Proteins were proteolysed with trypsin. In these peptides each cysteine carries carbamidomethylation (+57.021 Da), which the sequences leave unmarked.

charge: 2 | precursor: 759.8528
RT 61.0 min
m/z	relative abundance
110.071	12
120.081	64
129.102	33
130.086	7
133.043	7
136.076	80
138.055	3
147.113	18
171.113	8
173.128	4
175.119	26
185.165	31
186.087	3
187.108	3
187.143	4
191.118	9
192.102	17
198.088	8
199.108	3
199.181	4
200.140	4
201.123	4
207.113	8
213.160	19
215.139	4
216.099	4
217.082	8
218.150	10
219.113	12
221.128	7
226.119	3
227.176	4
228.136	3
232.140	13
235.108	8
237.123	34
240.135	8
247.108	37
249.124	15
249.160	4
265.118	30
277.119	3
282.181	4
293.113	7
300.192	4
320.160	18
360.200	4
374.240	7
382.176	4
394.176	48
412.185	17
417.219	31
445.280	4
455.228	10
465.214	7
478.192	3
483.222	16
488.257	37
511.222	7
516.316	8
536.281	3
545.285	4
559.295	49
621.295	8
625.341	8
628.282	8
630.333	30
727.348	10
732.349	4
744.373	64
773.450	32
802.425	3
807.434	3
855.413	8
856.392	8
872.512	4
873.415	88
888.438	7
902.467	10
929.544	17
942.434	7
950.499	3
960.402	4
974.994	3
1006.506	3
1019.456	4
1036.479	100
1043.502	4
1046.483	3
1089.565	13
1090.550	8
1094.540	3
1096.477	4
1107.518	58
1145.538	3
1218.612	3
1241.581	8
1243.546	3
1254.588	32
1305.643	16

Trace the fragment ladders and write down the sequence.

The neutral mass calculated from the precursor m/z 759.8528 and charge 2+ is 1517.691 Da.

y ions in order from the C-terminus, measured from water plus a proton (19.018):
y1 175.119: +156.101 = R
y2 232.140: +57.021 = G
y3 360.200: +128.060 = Q
y4 417.219: +57.019 = G
y5 488.257: +71.038 = A
y6 559.295: +71.038 = A
y7 630.333: +71.038 = A
y8 744.373: +114.040 = N
y9 873.415: +129.042 = E
y10 1036.479: +163.064 = Y
y11 1107.518: +71.039 = A
y12 1254.588: +147.070 = F
From the end of the y ladder to the whole peptide (MH+): 264.11 = tentatively T + Y, order unknown

b ions read from the N-terminal end; the starting point is a proton (1.007):
b2 265.118: +264.111 = tentatively T + Y, order unknown
b3 412.185: +147.067 = F
b4 483.222: +71.037 = A
b ion 960.402: +477.180 = a gap that this step does not resolve

Together the steps give (264.111 Da)FAYENAAAGQGR, with each open stretch written as its mass.

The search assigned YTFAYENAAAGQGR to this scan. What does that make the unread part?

264.111 = YT (calculated 264.111)
The whole peptide comes to 1517.690 Da, against 1517.691 measured.

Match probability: 99%
Fragment annotation:
120.081	Imm-F
136.076	Imm-Y
175.119	y1
186.087	NA internal
191.118	FA-CO internal
207.113	AY-CO internal
219.113	FA internal
221.128	TF-CO internal
232.140	y2
235.108	AY internal
237.123	a2
247.108	b2-H2O
249.124	TF internal
265.118	b2
293.113	YE internal
320.160	TFA internal
360.200	y3
382.176	FAY internal
394.176	b3-H2O
412.185	b3
417.219	y4
455.228	a4
465.214	b4-H2O
478.192	AYEN internal
483.222	b4
488.257	y5
511.222	FAYE internal
559.295	y6
628.282	b5-H2O
630.333	y7
727.348	y8-NH3
744.373	y8
855.413	y9-H2O
856.392	y9-NH3
873.415	y9
960.402	b8
1019.456	y10-NH3
1036.479	y10
1107.518	y11
1254.588	y12